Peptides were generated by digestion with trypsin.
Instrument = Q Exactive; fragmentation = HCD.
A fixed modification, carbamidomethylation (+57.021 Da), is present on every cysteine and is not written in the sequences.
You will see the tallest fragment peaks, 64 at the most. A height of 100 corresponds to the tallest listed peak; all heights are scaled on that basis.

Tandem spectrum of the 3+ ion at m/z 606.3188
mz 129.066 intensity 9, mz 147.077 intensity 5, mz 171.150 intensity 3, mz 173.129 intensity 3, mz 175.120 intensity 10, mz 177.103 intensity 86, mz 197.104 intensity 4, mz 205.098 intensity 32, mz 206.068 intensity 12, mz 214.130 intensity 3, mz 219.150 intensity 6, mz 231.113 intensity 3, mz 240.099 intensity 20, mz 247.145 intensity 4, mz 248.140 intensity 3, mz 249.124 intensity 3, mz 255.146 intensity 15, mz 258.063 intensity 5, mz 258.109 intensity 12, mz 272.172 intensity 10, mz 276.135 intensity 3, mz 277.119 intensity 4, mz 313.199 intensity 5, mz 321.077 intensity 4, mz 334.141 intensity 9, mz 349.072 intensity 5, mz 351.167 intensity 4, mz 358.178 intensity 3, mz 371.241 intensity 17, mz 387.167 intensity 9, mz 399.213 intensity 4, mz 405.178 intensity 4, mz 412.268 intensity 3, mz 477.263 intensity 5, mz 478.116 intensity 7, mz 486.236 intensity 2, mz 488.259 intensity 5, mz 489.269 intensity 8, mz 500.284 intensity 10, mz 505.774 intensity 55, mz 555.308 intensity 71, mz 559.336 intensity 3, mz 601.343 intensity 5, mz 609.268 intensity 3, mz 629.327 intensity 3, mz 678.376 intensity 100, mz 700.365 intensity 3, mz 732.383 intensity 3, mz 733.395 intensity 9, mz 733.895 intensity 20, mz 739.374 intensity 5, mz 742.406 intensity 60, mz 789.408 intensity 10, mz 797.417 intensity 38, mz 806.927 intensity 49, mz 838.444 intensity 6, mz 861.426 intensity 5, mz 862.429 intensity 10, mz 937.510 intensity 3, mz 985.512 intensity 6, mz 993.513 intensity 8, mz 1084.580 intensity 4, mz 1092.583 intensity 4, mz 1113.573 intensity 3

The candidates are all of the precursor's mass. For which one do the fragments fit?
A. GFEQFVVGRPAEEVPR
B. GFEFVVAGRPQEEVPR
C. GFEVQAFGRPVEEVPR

A.

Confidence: confident
Annotation:
| m/z | ion |
|---|---|
| 175.120 | y1 |
| 272.172 | y2 |
| 371.241 | y3 |
| 500.284 | y4 |
| 629.327 | y5 |
| 700.365 | y6 |
| 797.417 | y7 |
| 399.213 | y7^2 |
| 477.263 | y8^2 |
| 505.774 | y9^2 |
| 555.308 | y10^2 |
| 678.376 | y12^2 |
| 742.406 | y13^2 |
| 806.927 | y14^2 |
| 205.098 | b2 |
| 334.141 | b3 |
| 609.268 | b5 |
| 255.146 | y2-NH3 |
| 993.513 | y9-NH3 |
| 1092.583 | y10-NH3 |
| 733.395 | y13-H2O^2 |
| 733.895 | y13-NH3^2 |
| 177.103 | a2 |
| 214.130 | int. GR |
| 219.150 | int. FV-CO |
| 240.099 | int. EQ-H2O |
| 247.145 | int. FV |
| 248.140 | int. QF-CO |
| 249.124 | int. FE-CO |
| 258.109 | int. EQ |
| 276.135 | int. QF |
| 277.119 | int. FE |
| 313.199 | int. VGR |
| 387.167 | int. FEQ-H2O |
| 405.178 | int. FEQ |
| 412.268 | int. VVGR |